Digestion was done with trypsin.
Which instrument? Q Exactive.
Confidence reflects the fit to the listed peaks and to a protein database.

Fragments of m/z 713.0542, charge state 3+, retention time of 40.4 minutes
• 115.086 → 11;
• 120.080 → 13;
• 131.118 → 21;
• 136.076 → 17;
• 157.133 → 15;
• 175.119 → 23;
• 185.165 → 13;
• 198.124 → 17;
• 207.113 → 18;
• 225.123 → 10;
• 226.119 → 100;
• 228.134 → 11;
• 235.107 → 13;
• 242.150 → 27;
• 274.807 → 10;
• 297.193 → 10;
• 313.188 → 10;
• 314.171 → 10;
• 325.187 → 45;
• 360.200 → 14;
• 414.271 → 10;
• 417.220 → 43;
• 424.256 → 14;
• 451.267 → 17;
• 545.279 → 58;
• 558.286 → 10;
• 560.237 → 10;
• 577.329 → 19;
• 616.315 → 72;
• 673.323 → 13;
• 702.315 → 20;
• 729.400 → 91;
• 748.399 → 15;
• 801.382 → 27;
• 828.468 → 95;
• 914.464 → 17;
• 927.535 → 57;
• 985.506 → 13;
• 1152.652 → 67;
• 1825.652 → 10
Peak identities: y1 175.119 | y4 360.200 | y5 417.220 | y6 545.279 | y7 616.315 | y8 729.400 | y9 828.468 | y10 927.535 | y12 1152.652 | b2 242.150 | b3 313.188 | b6 702.315 | b7 801.382 | b8 914.464 | b9 985.506 | b2-NH3 225.123 | int(PQ-CO) 198.124 | int(PQ) 226.119 | int(QV) 228.134 | int(PQV) 325.187 | int(PQVV) 424.256
Call: LQAEMEVLAPQVVLAQGGGAR (very high)
Modifications: none | Calculated mass: 2136.1361 Da | Explained intensity: 76% | Neutral mass: 2136.141 Da